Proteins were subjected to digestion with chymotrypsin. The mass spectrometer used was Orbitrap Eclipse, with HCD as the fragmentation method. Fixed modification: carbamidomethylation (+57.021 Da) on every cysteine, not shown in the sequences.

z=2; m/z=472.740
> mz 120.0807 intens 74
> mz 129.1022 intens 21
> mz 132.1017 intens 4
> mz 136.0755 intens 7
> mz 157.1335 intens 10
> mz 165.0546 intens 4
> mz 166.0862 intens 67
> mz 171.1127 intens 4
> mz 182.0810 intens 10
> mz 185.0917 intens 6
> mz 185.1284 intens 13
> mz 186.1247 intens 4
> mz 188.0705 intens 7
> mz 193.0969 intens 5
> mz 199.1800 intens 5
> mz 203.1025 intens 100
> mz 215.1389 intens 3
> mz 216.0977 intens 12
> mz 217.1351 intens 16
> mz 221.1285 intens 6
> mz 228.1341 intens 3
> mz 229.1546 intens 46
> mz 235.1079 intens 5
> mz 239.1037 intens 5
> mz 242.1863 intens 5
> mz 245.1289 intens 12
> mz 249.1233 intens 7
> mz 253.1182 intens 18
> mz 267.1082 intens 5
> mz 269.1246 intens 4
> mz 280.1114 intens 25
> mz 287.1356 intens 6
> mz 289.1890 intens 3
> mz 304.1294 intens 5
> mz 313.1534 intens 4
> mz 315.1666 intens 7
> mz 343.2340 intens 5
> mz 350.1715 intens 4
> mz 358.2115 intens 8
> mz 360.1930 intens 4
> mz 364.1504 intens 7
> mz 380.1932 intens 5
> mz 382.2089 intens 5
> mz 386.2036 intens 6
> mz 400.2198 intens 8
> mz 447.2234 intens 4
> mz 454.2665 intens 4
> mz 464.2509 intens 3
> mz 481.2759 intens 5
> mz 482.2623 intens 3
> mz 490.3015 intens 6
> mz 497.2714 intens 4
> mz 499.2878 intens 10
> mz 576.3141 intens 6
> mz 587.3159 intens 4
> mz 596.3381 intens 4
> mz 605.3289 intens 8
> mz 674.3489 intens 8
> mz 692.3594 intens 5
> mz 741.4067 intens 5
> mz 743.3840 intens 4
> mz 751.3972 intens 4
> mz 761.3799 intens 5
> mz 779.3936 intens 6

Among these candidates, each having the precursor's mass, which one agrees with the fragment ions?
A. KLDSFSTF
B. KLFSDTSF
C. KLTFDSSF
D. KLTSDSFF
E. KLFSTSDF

Answer: C (KLTFDSSF).

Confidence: 0.99
Fragment matches: {"120.0807": "immonium F", "166.0862": "y1", "253.1182": "y2", "674.3489": "b6-18", "605.3289": "b5", "364.1504": "int TFD", "779.3936": "b7", "490.3015": "b4", "235.1079": "y2-18", "692.3594": "b6", "242.1863": "b2", "761.3799": "b7-18", "343.2340": "b3", "751.3972": "a7", "587.3159": "b5-18"}